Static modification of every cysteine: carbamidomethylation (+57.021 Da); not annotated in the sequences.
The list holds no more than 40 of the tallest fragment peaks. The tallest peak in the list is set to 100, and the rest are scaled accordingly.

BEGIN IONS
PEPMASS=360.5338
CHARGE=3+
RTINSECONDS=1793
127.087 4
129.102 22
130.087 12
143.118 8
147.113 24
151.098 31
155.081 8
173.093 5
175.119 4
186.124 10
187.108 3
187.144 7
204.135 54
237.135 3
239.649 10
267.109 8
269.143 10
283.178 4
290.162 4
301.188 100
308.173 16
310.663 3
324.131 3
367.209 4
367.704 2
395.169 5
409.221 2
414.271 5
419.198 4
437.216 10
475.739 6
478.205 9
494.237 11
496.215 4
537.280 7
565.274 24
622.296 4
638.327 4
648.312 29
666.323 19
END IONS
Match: AVHEGATIPGK
How sure: almost certain
Not ruled out: -
Theoretical neutral mass: 1078.5771 Da
Precursor error: +2.3 ppm
Backbone bonds with an ion: 8 of 10
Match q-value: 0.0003
Measured neutral mass: 1078.580 Da
Order not shown by the fragments: A1-H3
Marked peaks:
127.087: internal PG-CO
129.102: y1-H2O+
130.087: y1-NH3+
143.118: a2+
147.113: y1+
151.098: y3++
155.081: internal PG
173.093: internal AT
186.124: y2-H2O+
187.108: y2-NH3+
204.135: y2+
237.135: internal VH
267.109: internal HE
283.178: y3-H2O+
290.162: b3-H2O+
301.188: y3+
308.173: b3+
324.131: internal HEG
395.169: internal HEGA
409.221: a4+
414.271: y4+
437.216: b4+
494.237: b5+
537.280: a6+
565.274: b6+
638.327: a7+
648.312: b7-H2O+
666.323: b7+

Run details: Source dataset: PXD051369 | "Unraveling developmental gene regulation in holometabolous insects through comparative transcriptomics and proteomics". Sample organism: Bombyx mori. Sample conditions: material: whole animal; time: pupa, day 3 post-pupation; stage: pupa. Enzymatic digestion was performed using trypsin. Recorded with HCD fragmentation (instrument: Orbitrap Exploris 480).